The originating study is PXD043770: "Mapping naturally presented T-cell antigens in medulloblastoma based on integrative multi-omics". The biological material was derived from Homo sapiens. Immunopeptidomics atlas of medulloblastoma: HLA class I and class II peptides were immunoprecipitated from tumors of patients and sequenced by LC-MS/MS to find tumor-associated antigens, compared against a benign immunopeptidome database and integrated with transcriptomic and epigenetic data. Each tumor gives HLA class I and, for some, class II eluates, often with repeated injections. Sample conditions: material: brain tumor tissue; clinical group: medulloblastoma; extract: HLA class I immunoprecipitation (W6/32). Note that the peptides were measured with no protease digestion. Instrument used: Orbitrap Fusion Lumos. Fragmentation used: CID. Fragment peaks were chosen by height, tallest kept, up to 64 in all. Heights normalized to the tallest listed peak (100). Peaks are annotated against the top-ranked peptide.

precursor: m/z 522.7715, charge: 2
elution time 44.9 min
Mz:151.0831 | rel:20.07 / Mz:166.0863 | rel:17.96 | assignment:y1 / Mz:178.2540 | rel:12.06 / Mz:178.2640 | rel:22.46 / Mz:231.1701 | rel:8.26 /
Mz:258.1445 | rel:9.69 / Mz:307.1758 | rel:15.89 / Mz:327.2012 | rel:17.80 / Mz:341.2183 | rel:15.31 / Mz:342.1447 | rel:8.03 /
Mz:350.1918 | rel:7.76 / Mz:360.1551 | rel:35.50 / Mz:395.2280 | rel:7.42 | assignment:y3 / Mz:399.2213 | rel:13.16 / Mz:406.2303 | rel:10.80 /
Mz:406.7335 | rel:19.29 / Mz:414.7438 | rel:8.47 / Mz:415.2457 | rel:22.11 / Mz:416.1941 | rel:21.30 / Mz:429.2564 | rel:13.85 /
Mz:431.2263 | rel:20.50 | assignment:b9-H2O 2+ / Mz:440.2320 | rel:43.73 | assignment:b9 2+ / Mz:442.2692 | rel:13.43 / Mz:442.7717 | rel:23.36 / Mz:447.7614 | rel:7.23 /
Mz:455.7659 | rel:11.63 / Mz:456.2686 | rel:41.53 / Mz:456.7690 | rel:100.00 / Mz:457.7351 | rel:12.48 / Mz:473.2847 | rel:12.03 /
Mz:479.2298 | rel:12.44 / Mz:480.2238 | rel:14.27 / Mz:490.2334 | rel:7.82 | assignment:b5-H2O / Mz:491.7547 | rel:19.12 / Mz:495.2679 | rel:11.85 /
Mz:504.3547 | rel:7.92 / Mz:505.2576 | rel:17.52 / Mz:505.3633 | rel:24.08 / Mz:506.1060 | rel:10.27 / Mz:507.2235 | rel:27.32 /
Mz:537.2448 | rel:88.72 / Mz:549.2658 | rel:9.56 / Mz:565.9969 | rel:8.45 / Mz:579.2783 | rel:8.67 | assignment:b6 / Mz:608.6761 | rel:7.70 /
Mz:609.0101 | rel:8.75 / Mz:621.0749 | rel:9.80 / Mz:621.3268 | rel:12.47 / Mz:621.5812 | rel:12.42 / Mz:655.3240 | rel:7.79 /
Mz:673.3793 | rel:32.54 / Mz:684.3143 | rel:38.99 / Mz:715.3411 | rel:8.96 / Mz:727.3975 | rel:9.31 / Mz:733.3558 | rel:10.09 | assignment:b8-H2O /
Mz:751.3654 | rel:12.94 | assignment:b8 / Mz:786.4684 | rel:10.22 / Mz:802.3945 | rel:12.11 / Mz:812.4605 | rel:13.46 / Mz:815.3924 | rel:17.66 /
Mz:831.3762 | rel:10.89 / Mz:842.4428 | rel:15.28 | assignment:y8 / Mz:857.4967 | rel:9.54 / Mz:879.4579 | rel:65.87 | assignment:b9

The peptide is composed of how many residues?
A total of 10 residues.

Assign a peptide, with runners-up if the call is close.
TTASFAATKF
Estimated confidence: 0.99
Not ruled out: nothing close

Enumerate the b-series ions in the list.
b6, b8 and b9.

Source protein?
Protein Tob2 (TOB2, Q14106), residues 177 to 186.

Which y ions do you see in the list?
y1, y3 and y8.